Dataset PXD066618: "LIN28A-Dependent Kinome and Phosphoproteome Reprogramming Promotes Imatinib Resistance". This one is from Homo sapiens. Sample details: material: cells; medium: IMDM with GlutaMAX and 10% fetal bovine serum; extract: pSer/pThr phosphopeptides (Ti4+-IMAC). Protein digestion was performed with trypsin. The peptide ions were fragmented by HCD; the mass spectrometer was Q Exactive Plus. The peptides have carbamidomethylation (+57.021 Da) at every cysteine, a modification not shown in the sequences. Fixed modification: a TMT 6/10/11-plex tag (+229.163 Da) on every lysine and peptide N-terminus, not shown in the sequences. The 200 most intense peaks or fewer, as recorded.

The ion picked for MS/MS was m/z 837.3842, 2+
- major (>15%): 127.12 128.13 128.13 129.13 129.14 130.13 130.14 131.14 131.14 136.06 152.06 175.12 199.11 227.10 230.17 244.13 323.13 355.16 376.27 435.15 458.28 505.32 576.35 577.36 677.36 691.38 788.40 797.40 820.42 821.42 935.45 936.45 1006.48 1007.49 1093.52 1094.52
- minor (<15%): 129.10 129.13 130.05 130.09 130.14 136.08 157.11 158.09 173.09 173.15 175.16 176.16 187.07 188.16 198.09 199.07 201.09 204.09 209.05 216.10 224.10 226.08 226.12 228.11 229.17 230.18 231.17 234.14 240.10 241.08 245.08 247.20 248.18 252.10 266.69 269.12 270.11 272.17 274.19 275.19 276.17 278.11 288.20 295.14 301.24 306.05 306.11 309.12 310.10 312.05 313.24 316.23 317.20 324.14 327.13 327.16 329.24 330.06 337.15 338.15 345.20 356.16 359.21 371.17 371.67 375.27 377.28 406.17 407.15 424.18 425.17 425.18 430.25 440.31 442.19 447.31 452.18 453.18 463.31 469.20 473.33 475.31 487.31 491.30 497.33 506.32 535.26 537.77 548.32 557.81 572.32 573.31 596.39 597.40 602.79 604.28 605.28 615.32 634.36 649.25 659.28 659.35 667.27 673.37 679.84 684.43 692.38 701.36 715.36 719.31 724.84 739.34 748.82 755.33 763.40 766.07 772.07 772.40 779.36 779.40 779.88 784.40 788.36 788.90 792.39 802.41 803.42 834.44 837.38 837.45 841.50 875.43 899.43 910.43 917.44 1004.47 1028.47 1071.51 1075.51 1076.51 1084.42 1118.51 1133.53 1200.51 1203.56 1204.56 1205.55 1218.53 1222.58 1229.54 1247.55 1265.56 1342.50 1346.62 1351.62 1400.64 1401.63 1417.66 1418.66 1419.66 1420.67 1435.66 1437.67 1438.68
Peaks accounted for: 376.27 y1; 491.30 y2; 548.32 y3; 677.36 y4; 792.39 y5; 329.24 b1; 458.28 b2; 572.32 b3; 701.36 b4; 659.35 y4-H2O; 875.43 y6-H3PO4; 1004.47 y7-H3PO4; 1118.51 y8-H3PO4; 1247.55 y9-H3PO4; 784.40 b5-H3PO4; 899.43 b6-H3PO4; 1028.47 b7-H3PO4; 1200.51 b9-H3PO4; 301.24 a1; 673.37 a4; 788.40 prec-H3PO4++; 837.38 prec++; 230.17 cleaved tag; 127.12 reporter ion; 128.13 reporter ion; 128.13 reporter ion; 129.13 reporter ion; 129.13 reporter ion; 129.14 reporter ion; 130.13 reporter ion; 130.14 reporter ion; 130.14 reporter ion; 131.14 reporter ion; 131.14 reporter ion; 231.17 cleaved tag iso1; 377.28 y1 iso1; 788.90 prec-H3PO4++ iso1
Proposed sequence: VENET(+79.97)DEGDK
Confidence: 0.99
Formula: C60[13C]8H111N14[15N]2O30P
Precursor mass error: -3.6 ppm
Explained intensity: 44%
Cleavages seen: 9 of 9
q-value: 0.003
Order taken from the database: none